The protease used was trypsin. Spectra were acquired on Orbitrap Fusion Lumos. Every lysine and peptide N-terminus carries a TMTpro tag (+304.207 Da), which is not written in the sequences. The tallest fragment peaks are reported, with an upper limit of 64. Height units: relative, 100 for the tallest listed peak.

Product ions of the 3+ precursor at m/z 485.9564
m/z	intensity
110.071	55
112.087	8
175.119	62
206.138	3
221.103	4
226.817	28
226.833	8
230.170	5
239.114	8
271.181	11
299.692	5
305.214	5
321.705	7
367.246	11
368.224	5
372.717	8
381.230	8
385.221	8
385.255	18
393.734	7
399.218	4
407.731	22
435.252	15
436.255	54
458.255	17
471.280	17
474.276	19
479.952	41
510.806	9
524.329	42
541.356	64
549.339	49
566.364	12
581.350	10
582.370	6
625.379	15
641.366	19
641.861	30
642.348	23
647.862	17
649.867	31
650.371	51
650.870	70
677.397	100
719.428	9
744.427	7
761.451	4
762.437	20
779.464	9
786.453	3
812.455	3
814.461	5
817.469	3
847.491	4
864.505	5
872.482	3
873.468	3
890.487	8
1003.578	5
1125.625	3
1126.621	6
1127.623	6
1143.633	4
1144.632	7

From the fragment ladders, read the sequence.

With a charge of 3+, the precursor at m/z 485.9564 amounts to 1454.847 Da as a neutral molecule.

y ions, from the C-terminus, starting at water plus a proton (19.018):
y1 175.119: +156.101 = R
y(n) 541.356: +366.237 = an unread stretch
y(n) 779.464: +238.108 = a mass that would fit H + T
How far from the last y ion to MH+? 676.39 = an unread stretch

The b ions, taken from the N-terminus, build up from a proton (1.007):
b1 436.255: +435.248 = M with the terminal +304.21
b2 549.339: +113.084 = L/I
b3 677.397: +128.058 = Q
b4 814.461: +137.064 = H

From b 814.461, y 541.356 and the neutral mass: 101.04 = T

These steps get as far as MLQHT<366.237>R, leaving the gaps open. Mass does not tell L from I, so L stands for either.

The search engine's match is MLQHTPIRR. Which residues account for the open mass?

Gap 366.237 -> PIR (366.238)
The peptide's calculated mass is 1454.846 Da.

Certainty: secure, 99%
Assignments: 175.119 -> y1, 541.356 -> y4, 271.181 -> y4²⁺, 321.705 -> y5²⁺, 779.464 -> y6, 510.806 -> y8²⁺, 436.255 -> b1, 549.339 -> b2, 677.397 -> b3, 814.461 -> b4, 407.731 -> b4²⁺, 458.255 -> b5²⁺, 524.329 -> y4-NH3, 625.379 -> y5-NH3, 761.451 -> y6-H2O, 762.437 -> y6-NH3, 381.230 -> y6-H2O²⁺, 890.487 -> y7-NH3, 1003.578 -> y8-NH3, 399.218 -> b4-NH3²⁺, 479.952 -> parent-H2O³⁺, 221.103 -> internal HT-H2O, 239.114 -> internal HT, 367.246 -> internal PIR, 110.071 -> immonium H, 112.087 -> immonium R-NH3, 305.214 -> tag ion